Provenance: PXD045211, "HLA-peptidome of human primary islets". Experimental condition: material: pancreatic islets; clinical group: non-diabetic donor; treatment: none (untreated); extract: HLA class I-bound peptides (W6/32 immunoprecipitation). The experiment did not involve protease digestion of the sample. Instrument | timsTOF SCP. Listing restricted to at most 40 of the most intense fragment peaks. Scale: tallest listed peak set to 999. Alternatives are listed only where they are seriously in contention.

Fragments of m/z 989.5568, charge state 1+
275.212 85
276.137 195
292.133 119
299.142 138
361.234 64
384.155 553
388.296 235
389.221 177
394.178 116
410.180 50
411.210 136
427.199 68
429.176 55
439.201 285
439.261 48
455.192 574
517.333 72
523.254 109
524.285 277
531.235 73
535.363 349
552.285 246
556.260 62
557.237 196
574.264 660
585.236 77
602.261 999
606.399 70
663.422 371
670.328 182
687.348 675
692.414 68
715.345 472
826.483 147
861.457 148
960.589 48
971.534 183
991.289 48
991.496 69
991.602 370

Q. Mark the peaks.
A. 275.21 is y2; 388.30 is y3; 535.36 is y4; 606.40 is y5; 663.42 is y6; 826.48 is y7; 384.16 is b3; 455.19 is b4; 602.26 is b5; 715.35 is b6; 299.14 is a2; 427.20 is a4; 574.26 is a5; 687.35 is a6; 971.53 is prec-H2O; 276.14 is internal GAF; 292.13 is internal YGA; 389.22 is internal GAFI; 439.20 is internal YGAF

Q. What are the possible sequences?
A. YYGAFIKK (99%)

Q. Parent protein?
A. TRAF2 and NCK-interacting protein kinase (TNIK, Q9UKE5), residues 85 to 92; the same sequence is also encoded elsewhere (other genes: 2).

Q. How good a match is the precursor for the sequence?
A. The mass error is +11.4 ppm, as the calculated m/z is 989.5455.